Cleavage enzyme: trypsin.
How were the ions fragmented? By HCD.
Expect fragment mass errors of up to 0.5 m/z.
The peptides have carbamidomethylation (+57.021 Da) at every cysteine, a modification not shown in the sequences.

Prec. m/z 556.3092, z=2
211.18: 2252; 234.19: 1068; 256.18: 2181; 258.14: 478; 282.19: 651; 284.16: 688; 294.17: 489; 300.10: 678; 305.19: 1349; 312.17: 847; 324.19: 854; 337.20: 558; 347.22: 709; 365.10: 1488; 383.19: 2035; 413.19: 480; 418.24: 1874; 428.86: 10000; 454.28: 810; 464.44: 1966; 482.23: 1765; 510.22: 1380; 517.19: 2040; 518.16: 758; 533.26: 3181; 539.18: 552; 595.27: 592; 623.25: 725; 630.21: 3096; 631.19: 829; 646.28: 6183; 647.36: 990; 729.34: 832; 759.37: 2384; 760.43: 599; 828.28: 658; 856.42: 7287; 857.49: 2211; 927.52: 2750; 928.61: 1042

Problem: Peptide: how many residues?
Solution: 11 residues in total.

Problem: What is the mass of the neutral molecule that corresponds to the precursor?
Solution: 1110.604 Da = 2 × (m/z − 1.00728).

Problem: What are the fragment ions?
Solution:
418.24 y4
517.19 y5 +V
630.21 y6 +I
729.34 y7 +V
312.17 b3 +[Gln->pyro-Glu]-QIS
383.19 b4 +A
482.23 b5 +V
595.27 b6 +I
294.17 b3-H2O
284.16 a3
454.28 a5
365.10 b4-H2O or y7^2
518.16 y5 isotope
631.19 y6 isotope

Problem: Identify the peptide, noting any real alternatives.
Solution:
#1 [Gln->pyro-Glu]-QISAVIVGADR (prob. 0.99)

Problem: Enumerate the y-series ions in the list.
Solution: y4, y5, y6 and y7.

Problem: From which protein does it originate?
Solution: Methylthioribose-1-phosphate isomerase (mtnA, O31662), residues 231 to 241.

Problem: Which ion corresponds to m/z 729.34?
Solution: The ion at m/z 729.34 is y7, corresponding to the last 7 residues (VIVGADR), charge 1+.

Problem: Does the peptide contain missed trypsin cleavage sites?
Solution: It has none.